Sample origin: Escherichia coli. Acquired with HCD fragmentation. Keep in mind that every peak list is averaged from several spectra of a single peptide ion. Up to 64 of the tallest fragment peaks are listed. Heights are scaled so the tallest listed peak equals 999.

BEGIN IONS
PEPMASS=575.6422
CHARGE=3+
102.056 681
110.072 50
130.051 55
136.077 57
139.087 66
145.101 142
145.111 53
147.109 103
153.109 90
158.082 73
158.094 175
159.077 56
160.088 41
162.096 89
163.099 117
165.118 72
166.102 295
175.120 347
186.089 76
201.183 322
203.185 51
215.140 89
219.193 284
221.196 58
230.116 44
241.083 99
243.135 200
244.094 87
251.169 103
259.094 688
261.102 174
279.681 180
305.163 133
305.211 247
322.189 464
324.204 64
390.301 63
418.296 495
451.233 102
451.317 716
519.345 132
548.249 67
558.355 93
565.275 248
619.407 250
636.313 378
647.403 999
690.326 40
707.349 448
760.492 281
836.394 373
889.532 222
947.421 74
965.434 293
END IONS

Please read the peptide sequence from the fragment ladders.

In neutral form, the 3+ precursor at m/z 575.6422 has a mass of 1723.905 Da.

y ions in order from the C-terminus, measured from water plus a proton (19.018):
y1 175.120: +156.102 = R
y2 322.189: +147.069 = F
y3 451.233: +129.044 = E
y4 565.275: +114.042 = N
y5 636.313: +71.038 = A
y6 707.349: +71.036 = A
y7 836.394: +129.045 = E
y8 965.434: +129.040 = E
Remainder from the last y ion to MH+: 759.48 = residues not identified by this step

b fragments, read from the N-terminus, starting with one proton (1.007):
b1 418.296: +417.289 = L/I with the terminal +304.21
b2 519.345: +101.049 = T
b? 647.403: +128.058 = a gap (could be Q, or A + G, in either order)
b? 760.492: +113.089 = L/I
b? 889.532: +129.040 = E

Partial sequence: [+304.2054]-LT(128.058 Da)LEEAANEFR. I and L are not distinguished.

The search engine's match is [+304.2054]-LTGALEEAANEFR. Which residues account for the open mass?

GA accounts for the 128.058 gap (calc. 128.059).
The peptide's calculated mass is 1723.905 Da.

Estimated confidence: 99%
Ions assigned:
- b4+, 647.403
- EE internal, 259.094
- imm(E), 102.056
- b1+, 418.296
- y2+, 322.189
- y6+, 707.349
- y5+, 636.313
- y7+, 836.394
- y1+, 175.120
- y8+, 965.434
- b5+, 760.492
- a4+, 619.407
- y4+, 565.275
- intact tag, 305.211
- b6+, 889.532
- LE internal, 243.135
- y1-NH3+, 158.094
- y2-NH3+, 305.163
- b2+, 519.345
- y3+, 451.233
- EE-H2O internal, 241.083
- b3-H2O+, 558.355
- LE-CO internal, 215.140
- NE internal, 244.094
- AN internal, 186.089
- y8-H2O+, 947.421
- y4-NH3+, 548.249
- a1+, 390.301
- TG internal, 159.077
- TGA internal, 230.116
- y6-NH3+, 690.326